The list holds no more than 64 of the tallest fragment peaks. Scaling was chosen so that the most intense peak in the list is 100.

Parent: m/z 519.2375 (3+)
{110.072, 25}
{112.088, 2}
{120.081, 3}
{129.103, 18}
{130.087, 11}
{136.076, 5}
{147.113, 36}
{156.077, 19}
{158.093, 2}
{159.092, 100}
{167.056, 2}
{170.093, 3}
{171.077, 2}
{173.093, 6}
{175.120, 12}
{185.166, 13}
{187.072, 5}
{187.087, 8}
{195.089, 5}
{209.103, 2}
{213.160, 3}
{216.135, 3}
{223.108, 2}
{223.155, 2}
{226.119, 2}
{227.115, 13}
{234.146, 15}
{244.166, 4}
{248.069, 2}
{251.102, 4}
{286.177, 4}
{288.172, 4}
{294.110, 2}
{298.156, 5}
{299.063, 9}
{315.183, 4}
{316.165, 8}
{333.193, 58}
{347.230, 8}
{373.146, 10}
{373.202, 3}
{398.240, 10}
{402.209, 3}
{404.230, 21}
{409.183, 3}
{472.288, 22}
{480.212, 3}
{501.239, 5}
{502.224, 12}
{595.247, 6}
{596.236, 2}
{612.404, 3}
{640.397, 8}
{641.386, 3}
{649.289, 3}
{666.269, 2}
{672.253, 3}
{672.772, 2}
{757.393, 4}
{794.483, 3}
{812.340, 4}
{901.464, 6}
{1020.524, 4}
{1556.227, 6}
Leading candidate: HGDVADADSTDPSIR, fairly confident
Modified residues: none; Monoisotopic mass: 1554.6910 Da; Bond coverage: 6 of 14; Protein match: O-methyltransferase (SRIMR7_04650, A0ABY3YVP9); Position in protein: 170-184; Neutral mass: 1554.691 Da
Peak annotations:
{110.072, 25} <imm. H>
{112.088, 2} <imm. R-NH3>
{120.081, 3} <?>
{129.103, 18} <?>
{130.087, 11} <?>
{136.076, 5} <?>
{147.113, 36} <?>
{156.077, 19} <?>
{158.093, 2} <y1-NH3+>
{159.092, 100} <?>
{167.056, 2} <?>
{170.093, 3} <?>
{171.077, 2} <?>
{173.093, 6} <?>
{175.120, 12} <y1+>
{185.166, 13} <?>
{187.072, 5} <?>
{187.087, 8} <?>
{195.089, 5} <b2+>
{209.103, 2} <?>
{213.160, 3} <?>
{216.135, 3} <?>
{223.108, 2} <?>
{223.155, 2} <?>
{226.119, 2} <?>
{227.115, 13} <?>
{234.146, 15} <?>
{244.166, 4} <?>
{248.069, 2} <?>
{251.102, 4} <?>
{286.177, 4} <?>
{288.172, 4} <?>
{294.110, 2} <?>
{298.156, 5} <?>
{299.063, 9} <?>
{315.183, 4} <?>
{316.165, 8} <?>
{333.193, 58} <?>
{347.230, 8} <?>
{373.146, 10} <?>
{373.202, 3} <?>
{398.240, 10} <?>
{402.209, 3} <?>
{404.230, 21} <?>
{409.183, 3} <b4+>
{472.288, 22} <y4+>
{480.212, 3} <b5+>
{501.239, 5} <?>
{502.224, 12} <?>
{595.247, 6} <b6+>
{596.236, 2} <?>
{612.404, 3} <?>
{640.397, 8} <?>
{641.386, 3} <?>
{649.289, 3} <?>
{666.269, 2} <?>
{672.253, 3} <?>
{672.772, 2} <?>
{757.393, 4} <y7-H2O+>
{794.483, 3} <?>
{812.340, 4} <?>
{901.464, 6} <?>
{1020.524, 4} <?>
{1556.227, 6} <?>

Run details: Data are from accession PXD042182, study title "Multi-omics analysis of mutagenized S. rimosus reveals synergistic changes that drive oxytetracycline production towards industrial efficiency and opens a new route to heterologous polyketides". Sample species: Streptomyces rimosus subsp. rimosus. Sample conditions: material: cells. Digestion protease: trypsin. MS instrument: Q Exactive HF. These are deconvoluted peaks, so an ion of higher charge, the precursor included, can appear at its 1+ m/z.